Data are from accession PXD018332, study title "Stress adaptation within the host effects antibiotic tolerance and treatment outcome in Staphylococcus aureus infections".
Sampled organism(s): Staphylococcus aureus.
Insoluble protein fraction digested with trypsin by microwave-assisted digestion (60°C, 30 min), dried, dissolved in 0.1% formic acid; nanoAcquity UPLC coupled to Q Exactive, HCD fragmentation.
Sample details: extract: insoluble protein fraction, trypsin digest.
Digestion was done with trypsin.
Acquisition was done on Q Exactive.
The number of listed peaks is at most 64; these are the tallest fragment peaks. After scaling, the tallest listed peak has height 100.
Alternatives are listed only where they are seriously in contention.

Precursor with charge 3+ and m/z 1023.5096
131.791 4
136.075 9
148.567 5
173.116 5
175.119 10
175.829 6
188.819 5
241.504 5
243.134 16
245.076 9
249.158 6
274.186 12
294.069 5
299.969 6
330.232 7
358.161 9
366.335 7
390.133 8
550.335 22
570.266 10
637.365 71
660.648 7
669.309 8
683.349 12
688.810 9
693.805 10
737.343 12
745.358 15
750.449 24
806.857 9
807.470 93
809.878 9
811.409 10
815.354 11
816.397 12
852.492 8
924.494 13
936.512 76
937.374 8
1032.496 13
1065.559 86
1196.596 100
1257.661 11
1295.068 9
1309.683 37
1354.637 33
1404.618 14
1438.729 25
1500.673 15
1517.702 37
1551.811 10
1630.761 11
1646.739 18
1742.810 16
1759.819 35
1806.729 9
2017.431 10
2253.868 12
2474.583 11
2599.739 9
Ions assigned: 175.12 y1, 274.19 y2, 550.34 y4, 637.37 y5, 750.45 y6, 807.47 y7, 936.51 y8, 1065.56 y9, 1196.60 y10, 1309.68 y11, 1438.73 y12, 1551.81 y13, 683.35 b6, 924.49 b8, 1354.64 b12, 1517.70 b13, 1759.82 b15, 669.31 b12-17^2+, 1500.67 b13-17, 1742.81 b15-17, 243.13 internal-LE, 390.13 internal-MEE, 570.27 internal-PHTYA, 136.08 immonium Y
Call: IPHTYALQNSNDYLEIMEEGISYIVR (firm, 98%)
Mods: none
Chemical formula: C137H210N34O44S
Monoisotopic mass: 3067.4961 Da
Mass error: +3.5 ppm
Bond coverage: 15 of 25